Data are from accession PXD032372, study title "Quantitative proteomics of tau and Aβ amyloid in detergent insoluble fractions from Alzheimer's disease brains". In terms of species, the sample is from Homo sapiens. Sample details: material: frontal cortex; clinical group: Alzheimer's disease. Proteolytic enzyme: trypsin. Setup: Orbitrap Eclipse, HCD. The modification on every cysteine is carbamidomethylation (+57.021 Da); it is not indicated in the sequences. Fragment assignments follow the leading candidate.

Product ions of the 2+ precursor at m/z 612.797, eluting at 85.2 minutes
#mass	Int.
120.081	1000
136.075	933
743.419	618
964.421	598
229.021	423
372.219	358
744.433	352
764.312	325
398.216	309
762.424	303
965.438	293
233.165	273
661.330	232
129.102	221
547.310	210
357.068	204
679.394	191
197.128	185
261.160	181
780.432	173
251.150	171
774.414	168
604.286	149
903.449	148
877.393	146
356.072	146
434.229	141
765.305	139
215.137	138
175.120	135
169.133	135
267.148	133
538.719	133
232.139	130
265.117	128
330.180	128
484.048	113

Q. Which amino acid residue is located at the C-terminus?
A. Arginine (R).

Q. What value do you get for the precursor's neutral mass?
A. 1223.579 Da, calculated as (m/z − 1.00728) × 2.

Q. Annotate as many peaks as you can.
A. 175.12 = y1 +R | 232.14 = y2 +G | 604.29 = y5 +AWD | 764.31 = y6 +C | 877.39 = y7 +L | 964.42 = y8 +S | 261.16 = b2 +LF | 330.18 = b3-H2O | 233.17 = a2 | 120.08 = Imm-F

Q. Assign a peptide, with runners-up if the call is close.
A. LFSLCAWDGR, probability 0.99

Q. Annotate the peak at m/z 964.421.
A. m/z 964.421 is identified as y8, representing the last 8 residues (SLCAWDGR), charge 1+.

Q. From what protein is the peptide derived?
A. Metal transporter CNNM1 (CNNM1, Q9NRU3), residues 183 to 192.

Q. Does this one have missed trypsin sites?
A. Missed cleavages: none.